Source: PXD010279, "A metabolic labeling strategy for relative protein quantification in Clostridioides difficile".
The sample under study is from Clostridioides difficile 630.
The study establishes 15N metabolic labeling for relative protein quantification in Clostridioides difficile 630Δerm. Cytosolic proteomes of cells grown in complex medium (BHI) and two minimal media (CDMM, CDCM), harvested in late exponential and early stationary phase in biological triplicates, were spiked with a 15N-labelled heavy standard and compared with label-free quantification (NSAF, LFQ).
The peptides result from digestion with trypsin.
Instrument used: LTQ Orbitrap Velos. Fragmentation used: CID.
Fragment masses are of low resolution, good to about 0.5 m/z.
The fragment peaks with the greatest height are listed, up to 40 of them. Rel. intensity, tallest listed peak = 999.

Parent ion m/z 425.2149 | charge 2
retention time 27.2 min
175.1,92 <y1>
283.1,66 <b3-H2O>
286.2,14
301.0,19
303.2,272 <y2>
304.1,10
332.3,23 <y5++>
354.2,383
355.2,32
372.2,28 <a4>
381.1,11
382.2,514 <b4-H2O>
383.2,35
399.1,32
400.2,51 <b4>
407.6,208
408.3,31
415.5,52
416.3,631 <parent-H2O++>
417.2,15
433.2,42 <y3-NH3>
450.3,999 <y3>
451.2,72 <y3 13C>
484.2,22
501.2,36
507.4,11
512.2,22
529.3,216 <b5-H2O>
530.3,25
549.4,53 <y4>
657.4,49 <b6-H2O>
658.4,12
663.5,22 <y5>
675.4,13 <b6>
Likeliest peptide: EGNVFQR
Posterior probability: 99%
Mods: none; Molecular formula: C36H56N12O12; Monoisotopic mass: 848.4141 Da; Matched intensity: 76%; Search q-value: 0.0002; Source protein: Membrane protein (CD630_17680, Q186X8); Organism: Clostridioides difficile; Neutral mass: 848.415 Da